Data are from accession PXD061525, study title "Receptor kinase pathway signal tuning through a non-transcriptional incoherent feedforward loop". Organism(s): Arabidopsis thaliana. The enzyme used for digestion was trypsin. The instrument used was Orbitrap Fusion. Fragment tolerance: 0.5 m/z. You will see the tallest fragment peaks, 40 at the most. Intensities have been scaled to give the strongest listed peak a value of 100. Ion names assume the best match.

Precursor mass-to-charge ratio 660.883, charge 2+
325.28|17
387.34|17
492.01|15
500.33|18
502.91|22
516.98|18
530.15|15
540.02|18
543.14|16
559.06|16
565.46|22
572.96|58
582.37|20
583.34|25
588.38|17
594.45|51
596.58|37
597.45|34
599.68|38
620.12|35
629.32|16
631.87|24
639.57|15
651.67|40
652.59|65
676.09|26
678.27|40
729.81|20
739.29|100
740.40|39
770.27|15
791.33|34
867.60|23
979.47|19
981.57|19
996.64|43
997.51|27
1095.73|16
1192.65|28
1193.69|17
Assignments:
b3	325.28
y5	543.14
b5-NH3	565.46
b5	582.37
p-H2O^2	651.67
y7	739.29
y7 13C	740.40
y8	867.60
y9-NH3	979.47
y9	996.64
y9 13C	997.51
y10	1095.73
y11	1192.65
y11 13C	1193.69
Sequences that fit:
* KPVEKPVAAPER | 0.98
Mods: none | Share of listed intensity explained: 38% | Cleavages seen: 6 of 11 | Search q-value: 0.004 | Order not fixed by the main ion series: P6-V7, A8-R12